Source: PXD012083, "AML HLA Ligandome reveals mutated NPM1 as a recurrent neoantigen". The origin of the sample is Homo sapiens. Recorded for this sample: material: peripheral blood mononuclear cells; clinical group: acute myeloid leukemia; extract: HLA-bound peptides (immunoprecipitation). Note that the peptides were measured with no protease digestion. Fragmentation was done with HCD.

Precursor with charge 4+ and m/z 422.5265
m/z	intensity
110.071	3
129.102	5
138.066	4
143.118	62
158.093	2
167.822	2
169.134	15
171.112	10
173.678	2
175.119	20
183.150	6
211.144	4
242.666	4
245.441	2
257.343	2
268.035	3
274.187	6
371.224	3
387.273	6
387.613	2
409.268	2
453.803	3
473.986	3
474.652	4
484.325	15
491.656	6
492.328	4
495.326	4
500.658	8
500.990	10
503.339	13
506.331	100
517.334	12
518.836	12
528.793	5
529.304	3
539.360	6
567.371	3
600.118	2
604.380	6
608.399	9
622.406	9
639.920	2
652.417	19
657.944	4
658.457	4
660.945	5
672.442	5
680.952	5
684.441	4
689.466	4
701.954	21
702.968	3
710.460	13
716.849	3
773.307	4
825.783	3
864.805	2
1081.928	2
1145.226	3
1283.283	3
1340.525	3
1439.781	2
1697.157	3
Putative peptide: AVPVKRPRVTVPLVR (99%)
Monoisotopic mass: 1686.0781 Da
Precursor mass error: -0.7 ppm
Intensity explained: 62%
Backbone bonds with an ion: 11 of 14
From protein: RNA-binding protein Raly (RALY, Q9UKM9)
Species: Homo sapiens
Neutral mass: 1686.077 Da
Fragment matches: 143.118 a2; 158.093 y1-NH3; 171.112 b2; 175.119 y1; 183.150 int. PL-CO; 211.144 int. PL; 242.666 y4++; 274.187 y2; 387.273 y3; 473.986 y12+++; 484.325 y4; 495.326 b5; 506.331 y13+++; 518.836 y9++; 539.360 y14+++; 652.417 y11-NH3++; 660.945 y11++; 684.441 y6; 701.954 y12-NH3++; 710.460 y12++